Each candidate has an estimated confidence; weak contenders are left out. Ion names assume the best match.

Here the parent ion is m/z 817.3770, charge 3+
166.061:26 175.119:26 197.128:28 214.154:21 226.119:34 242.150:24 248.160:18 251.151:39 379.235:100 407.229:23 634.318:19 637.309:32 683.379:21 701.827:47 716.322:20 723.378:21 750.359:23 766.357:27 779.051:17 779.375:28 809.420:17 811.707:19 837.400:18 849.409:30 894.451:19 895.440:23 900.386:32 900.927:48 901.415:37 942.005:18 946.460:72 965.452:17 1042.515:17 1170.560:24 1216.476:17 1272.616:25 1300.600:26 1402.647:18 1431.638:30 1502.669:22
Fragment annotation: 248.160 (y2) | 637.309 (y6) | 766.357 (y7) | 894.451 (y8) | 1170.560 (y10) | 242.150 (b2) | 214.154 (a2) | 811.707 (parent-NH3^3+)
Top candidate: QLS(ph)LEGAGLAMEEFKENTSSTK
ID confidence: 90%
Modified residues: phosphorylation on S3; Formula: C100H165N26O41PS; Theoretical neutral mass: 2449.1084 Da; Mass error: +0.3 ppm; Explained intensity: 16%; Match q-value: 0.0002; From protein: Synergin gamma (Synrg, Q5SV85); Precursor neutral mass: 2449.109 Da; Order not fixed by the main ion series: Q1-L2, S3-E12, E13-F14, N17-S20, T21-K22

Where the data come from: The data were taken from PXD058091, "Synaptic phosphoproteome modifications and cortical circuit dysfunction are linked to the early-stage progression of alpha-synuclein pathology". The sample material stems from Mus musculus. Conditions of this sample: strain: C57; material: sensorimotor cortex homogenate; treatment: alpha-synuclein preformed fibrils; time: 3 months post-injection; extract: phosphopeptide enrichment (PolyMAC). Proteins were cut into peptides with trypsin. Precursors were fragmented using HCD; instrument: Orbitrap Fusion Lumos.